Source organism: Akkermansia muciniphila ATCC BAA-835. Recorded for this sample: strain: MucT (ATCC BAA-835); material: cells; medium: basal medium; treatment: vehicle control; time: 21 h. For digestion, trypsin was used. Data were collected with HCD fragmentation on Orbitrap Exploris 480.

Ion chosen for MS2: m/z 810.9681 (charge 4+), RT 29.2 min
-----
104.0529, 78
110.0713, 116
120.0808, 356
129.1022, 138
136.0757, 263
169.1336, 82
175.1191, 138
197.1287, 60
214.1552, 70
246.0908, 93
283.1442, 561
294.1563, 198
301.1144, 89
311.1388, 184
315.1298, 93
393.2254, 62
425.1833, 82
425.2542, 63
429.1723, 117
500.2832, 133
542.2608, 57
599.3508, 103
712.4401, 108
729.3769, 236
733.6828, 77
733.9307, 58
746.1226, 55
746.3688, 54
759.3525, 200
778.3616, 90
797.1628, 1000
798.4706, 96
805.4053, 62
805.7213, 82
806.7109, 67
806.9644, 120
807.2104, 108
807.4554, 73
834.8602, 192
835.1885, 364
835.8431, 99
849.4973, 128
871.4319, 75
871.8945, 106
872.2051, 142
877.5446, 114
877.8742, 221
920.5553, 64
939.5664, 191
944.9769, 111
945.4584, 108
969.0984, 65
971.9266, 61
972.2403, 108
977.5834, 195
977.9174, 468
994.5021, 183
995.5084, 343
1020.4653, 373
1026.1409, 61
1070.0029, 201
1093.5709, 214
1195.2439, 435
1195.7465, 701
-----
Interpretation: FYNGEQIPLELHKVRVVQKLHLVPVER (0.90)
Molecular formula: C150H242N42O38
Error: +4.2 ppm
Share of listed intensity explained: 64%
Backbone bonds with an ion: 12 of 26
Taxon: Akkermansia muciniphila
Residues whose order the peaks leave open: F1-Y2, P8-L11, H12-L20, P24-E26
Ion assignments: 797.1628 is y20^3+; 1195.7465 is y20^2+ 13C; 283.1442 is a2; 977.9174 is y25^3+ 13C; 1195.2439 is y20^2+; 835.1885 is y21^3+ 13C; 120.0808 is imm. F; 136.0757 is imm. Y; 877.8742 is y22^3+ 13C; 977.5834 is y25^3+; 834.8602 is y21^3+; 939.5664 is y24^3+; 311.1388 is b2; 175.1191 is y1; 500.2832 is y4; 849.4973 is y7; 806.9644 is precursor-NH3^4+ 13C; 429.1723 is internal-NGEQ; 110.0713 is imm. H; 877.5446 is y22^3+; 712.4401 is y6; 807.2104 is precursor-NH3^4+ 13C2; 599.3508 is y5; 315.1298 is internal-GEQ; 301.1144 is internal-NGE; 425.1833 is b3; 169.1336 is internal-VP-CO; 807.4554 is precursor-NH3^4+ 13C3; 806.7109 is precursor-NH3^4+; 969.0984 is y16^2+; 920.5553 is y23^3+; 425.2542 is y7^2+; 197.1287 is internal-VP